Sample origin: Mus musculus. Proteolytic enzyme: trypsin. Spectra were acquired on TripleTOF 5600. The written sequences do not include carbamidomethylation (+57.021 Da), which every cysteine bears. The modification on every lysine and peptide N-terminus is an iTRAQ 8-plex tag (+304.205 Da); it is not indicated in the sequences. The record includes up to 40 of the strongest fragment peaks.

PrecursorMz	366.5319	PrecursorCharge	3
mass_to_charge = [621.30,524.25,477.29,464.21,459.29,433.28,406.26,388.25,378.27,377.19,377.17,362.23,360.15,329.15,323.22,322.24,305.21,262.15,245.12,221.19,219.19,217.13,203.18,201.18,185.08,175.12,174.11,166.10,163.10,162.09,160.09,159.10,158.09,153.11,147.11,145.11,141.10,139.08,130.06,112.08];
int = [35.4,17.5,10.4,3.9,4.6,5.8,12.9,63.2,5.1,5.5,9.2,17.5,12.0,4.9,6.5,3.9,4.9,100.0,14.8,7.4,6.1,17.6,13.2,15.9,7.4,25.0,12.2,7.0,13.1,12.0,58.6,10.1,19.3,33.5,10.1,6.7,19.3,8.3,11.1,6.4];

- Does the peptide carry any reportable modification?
  No, there is none to report.

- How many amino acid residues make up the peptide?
  The peptide is 7 residues long.

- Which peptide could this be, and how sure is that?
  1) TAPFDSR: 99%

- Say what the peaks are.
  y1 at 175.12 | y2-NH3 at 245.12 | y2 at 262.15 | tag ion at 305.21 | y3-NH3 at 360.15 | a1 at 378.27 | b1 at 406.26 | b2-H2O at 459.29 | y4 at 524.25 | y5 at 621.30

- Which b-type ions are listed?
  b1.

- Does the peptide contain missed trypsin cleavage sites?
  Missed sites: 0.

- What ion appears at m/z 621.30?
  The m/z 621.30 peak is y5, meaning the last 5 residues (PFDSR), charge 1+.